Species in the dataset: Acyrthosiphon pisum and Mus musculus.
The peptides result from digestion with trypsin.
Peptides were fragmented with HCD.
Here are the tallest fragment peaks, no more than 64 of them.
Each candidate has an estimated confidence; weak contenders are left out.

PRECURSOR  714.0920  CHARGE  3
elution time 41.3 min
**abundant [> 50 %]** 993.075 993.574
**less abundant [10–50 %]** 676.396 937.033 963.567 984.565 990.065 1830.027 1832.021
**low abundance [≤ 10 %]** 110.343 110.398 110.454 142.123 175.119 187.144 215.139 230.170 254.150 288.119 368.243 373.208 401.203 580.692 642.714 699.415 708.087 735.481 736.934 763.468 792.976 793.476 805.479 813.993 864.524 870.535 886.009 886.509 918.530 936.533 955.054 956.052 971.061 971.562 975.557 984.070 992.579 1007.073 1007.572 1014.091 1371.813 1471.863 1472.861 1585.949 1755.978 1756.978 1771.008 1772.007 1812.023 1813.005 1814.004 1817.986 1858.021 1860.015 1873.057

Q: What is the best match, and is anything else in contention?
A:
  ITGEITTK[+304.2071]QEQK[+304.2071]R (99%)

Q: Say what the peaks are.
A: 676.396 y12 3+, 963.567 y11 2+, 813.993 y8 2+, 175.119 y1, 401.203 b4, 1014.091 y12 2+, 187.144 a2, 992.579 y5, 215.139 b2, 870.535 y9 2+, 642.714 y11 3+, 975.557 y5-NH3, 763.468 y7 2+, 955.054 y11-NH3 2+, 254.150 b3-H2O, 708.087 precursor-H2O 3+, 373.208 a4, 805.479 y8-NH3 2+, 864.524 y4, 735.481 y3, 368.243 y3 2+